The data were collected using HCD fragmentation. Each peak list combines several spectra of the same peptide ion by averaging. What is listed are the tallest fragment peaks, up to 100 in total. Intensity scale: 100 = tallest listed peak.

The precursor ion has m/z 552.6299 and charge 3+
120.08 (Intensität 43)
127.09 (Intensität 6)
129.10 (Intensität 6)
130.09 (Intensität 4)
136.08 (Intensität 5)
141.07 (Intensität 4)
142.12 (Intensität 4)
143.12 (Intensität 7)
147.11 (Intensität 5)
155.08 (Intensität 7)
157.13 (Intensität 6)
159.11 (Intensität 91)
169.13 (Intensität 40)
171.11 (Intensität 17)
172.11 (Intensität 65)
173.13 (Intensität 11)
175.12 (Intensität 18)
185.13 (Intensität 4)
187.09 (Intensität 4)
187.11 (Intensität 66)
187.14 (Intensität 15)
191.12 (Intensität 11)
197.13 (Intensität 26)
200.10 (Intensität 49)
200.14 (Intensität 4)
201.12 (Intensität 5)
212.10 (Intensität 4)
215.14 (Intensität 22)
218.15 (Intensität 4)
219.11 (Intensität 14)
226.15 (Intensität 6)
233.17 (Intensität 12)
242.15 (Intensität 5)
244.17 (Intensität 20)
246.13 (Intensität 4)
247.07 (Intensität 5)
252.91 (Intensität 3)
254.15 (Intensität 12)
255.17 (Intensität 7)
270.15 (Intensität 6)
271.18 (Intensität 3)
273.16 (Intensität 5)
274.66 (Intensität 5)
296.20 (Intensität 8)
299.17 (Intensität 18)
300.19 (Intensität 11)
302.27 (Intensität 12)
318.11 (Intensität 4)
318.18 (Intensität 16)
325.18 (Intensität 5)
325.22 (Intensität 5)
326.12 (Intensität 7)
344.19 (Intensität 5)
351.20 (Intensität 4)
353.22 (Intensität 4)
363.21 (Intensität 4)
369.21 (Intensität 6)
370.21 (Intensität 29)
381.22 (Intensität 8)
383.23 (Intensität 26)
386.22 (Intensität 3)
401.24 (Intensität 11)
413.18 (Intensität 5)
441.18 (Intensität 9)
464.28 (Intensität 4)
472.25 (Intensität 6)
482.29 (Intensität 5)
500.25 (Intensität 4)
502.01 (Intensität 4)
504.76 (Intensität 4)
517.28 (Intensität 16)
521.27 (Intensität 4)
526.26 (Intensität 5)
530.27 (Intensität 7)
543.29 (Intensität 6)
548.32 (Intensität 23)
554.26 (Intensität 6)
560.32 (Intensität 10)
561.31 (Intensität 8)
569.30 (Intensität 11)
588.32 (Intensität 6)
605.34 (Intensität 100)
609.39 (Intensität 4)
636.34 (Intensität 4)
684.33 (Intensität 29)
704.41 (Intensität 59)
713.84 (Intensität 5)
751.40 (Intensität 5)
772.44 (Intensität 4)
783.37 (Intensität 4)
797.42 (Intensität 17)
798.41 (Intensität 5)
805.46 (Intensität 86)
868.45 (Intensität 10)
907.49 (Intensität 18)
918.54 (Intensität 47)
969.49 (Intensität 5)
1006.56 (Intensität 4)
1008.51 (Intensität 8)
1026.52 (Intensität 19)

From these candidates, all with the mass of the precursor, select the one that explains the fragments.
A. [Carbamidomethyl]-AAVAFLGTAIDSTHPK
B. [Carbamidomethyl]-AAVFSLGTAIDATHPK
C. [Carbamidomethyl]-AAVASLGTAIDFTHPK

Result: A, [Carbamidomethyl]-AAVAFLGTAIDSTHPK. How many b and y ions match? 14 for A, 6 for B and 7 for C.

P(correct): 0.99
Matched peaks: 147.11: y1; 244.17: y2; 381.22: y3; 191.12: y3++; 569.30: y5; 684.33: y6; 797.42: y7; 868.45: y8; 969.49: y9; 1026.52: y10; 200.10: b2; 299.17: b3; 370.21: b4; 517.28: b5; 129.10: y1-H2O; 130.09: y1-NH3; 226.15: y2-H2O; 363.21: y3-H2O; 1008.51: y10-H2O; 504.76: y10-H2O++; 561.31: y11-H2O++; 172.11: a2; 271.18: a3; 242.15: int(AVA); 318.18: int(VAF); 441.18: int(DSTH); 120.08: imm(F)